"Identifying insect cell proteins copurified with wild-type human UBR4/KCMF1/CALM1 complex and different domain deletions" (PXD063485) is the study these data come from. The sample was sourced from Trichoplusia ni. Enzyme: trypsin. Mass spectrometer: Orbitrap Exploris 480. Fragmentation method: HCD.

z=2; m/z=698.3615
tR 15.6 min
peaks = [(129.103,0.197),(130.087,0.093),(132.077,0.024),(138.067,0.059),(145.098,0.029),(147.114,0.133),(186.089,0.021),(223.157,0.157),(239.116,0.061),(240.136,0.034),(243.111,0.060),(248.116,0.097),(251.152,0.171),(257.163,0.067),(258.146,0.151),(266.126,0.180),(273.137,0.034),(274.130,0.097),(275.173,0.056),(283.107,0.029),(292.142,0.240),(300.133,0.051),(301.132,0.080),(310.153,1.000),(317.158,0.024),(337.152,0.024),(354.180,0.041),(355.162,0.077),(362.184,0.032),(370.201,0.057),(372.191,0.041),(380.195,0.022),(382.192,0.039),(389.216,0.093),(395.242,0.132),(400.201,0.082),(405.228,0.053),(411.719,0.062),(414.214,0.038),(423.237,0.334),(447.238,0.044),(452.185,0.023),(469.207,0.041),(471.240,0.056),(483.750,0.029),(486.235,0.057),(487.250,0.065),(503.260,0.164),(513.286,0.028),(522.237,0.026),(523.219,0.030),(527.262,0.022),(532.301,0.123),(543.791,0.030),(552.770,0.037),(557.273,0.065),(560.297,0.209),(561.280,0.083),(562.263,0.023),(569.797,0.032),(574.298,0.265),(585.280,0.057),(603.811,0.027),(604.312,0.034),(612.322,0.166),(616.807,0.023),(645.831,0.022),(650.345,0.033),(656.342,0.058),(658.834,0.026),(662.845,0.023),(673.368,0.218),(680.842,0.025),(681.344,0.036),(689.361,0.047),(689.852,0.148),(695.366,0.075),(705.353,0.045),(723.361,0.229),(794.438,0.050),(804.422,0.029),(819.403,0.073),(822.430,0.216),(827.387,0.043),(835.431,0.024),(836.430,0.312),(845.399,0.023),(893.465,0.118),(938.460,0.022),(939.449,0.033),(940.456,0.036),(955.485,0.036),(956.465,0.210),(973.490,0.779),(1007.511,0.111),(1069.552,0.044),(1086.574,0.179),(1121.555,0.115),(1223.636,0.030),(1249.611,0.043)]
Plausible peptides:
- ATHIHYVANNQK: 99%
Modified residues: none | Theoretical neutral mass: 1394.7055 Da | Share of listed intensity explained: 85% | Backbone bonds with an ion: 11 of 11 | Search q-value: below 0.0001 | From protein: Xaa-Pro aminopeptidase 3 (LOC113494580, A0A7E5VKQ5) | Location: 307-318 | Taxon: Trichoplusia ni | Measured neutral mass: 1394.708 Da | Order not shown by the fragments: none
Assignments: 129.103 is y1-H2O, 130.087 is y1-NH3, 145.098 is a2, 147.114 is y1, 186.089 is internal AN, 223.157 is internal HI-CO, 239.116 is internal TH, 243.111 is internal NQ, 251.152 is internal HI, 257.163 is y2-H2O, 258.146 is y2-NH3, 273.137 is internal HY-CO, 275.173 is y2, 292.142 is b3-H2O, 300.133 is internal ANN, 301.132 is internal HY, 310.153 is b3, 362.184 is b6^2, 372.191 is y3-NH3, 389.216 is y3, 395.242 is a4, 400.201 is internal HYV, 405.228 is b4-H2O, 411.719 is b7^2, 414.214 is internal IHY, 423.237 is b4, 447.238 is b8^2, 471.240 is internal HYVA, 486.235 is y4-NH3, 487.250 is y8^2, 503.260 is y4, 513.286 is internal IHYV, 532.301 is a5, 543.791 is y9^2, 552.770 is b10-NH3^2, 557.273 is y5-NH3, 560.297 is b5, 561.280 is b10^2, 574.298 is y5, 603.811 is y10-NH3^2, 604.312 is y10-NH3^2 M+1, 612.322 is y10^2, 656.342 is y6-NH3, 662.845 is y11^2, 673.368 is y6, 689.361 is precursor-H2O^2, 689.852 is precursor-NH3^2, 695.366 is a6, 705.353 is b6-H2O, 723.361 is b6, 794.438 is a7, 804.422 is b7-H2O, 819.403 is y7-NH3, 822.430 is b7, 836.430 is y7, 893.465 is b8, 956.465 is y8-NH3, 973.490 is y8, 1007.511 is b9, 1069.552 is y9-NH3, 1086.574 is y9, 1121.555 is b10, 1223.636 is y10, 1249.611 is b11